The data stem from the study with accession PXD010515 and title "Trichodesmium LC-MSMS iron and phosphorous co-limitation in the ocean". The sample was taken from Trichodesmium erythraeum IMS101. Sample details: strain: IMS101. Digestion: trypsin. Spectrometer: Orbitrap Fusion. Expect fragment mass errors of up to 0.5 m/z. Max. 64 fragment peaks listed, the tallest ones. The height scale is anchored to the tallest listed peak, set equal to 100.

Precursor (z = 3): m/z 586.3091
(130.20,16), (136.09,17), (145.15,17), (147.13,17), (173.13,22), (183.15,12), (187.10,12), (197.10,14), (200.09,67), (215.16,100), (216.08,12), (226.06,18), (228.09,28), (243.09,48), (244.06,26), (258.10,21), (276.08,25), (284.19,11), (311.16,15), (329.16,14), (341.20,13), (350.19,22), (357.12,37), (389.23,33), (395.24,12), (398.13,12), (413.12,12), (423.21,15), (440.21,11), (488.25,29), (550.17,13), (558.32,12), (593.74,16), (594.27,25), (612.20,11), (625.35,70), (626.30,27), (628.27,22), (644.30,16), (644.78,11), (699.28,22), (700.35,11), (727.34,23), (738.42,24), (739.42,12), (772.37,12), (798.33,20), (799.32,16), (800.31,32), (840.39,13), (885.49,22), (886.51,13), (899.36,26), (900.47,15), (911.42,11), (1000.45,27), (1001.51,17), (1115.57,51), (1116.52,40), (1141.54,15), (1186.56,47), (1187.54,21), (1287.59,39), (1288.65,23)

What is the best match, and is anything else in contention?
IENLTADDFLHVIEK (99%)

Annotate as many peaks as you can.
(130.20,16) ?, (136.09,17) ?, (145.15,17) ?, (147.13,17) y1+, (173.13,22) ?, (183.15,12) ?, (187.10,12) ?, (197.10,14) ?, (200.09,67) ?, (215.16,100) a2+, (216.08,12) ?, (226.06,18) ?, (228.09,28) ?, (243.09,48) b2+, (244.06,26) ?, (258.10,21) y2-H2O+, (276.08,25) y2+, (284.19,11) ?, (311.16,15) ?, (329.16,14) a3+, (341.20,13) ?, (350.19,22) ?, (357.12,37) b3+, (389.23,33) y3+, (395.24,12) ?, (398.13,12) ?, (413.12,12) ?, (423.21,15) ?, (440.21,11) ?, (488.25,29) y4+, (550.17,13) ?, (558.32,12) y9++, (593.74,16) ?, (594.27,25) y10++, (612.20,11) ?, (625.35,70) y5+, (626.30,27) y5+ M+1, (628.27,22) ?, (644.30,16) y11++, (644.78,11) ?, (699.28,22) ?, (700.35,11) ?, (727.34,23) ?, (738.42,24) y6+, (739.42,12) y6+ M+1, (772.37,12) ?, (798.33,20) ?, (799.32,16) ?, (800.31,32) ?, (840.39,13) ?, (885.49,22) y7+, (886.51,13) y7+ M+1, (899.36,26) ?, (900.47,15) ?, (911.42,11) ?, (1000.45,27) y8+, (1001.51,17) y8+ M+1, (1115.57,51) y9+, (1116.52,40) y9+ M+1, (1141.54,15) ?, (1186.56,47) y10+, (1187.54,21) y10+ M+1, (1287.59,39) y11+, (1288.65,23) y11+ M+1

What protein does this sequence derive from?
Phosphomethylpyrimidine synthase (thiC, Q111Z9), residues 149 to 163.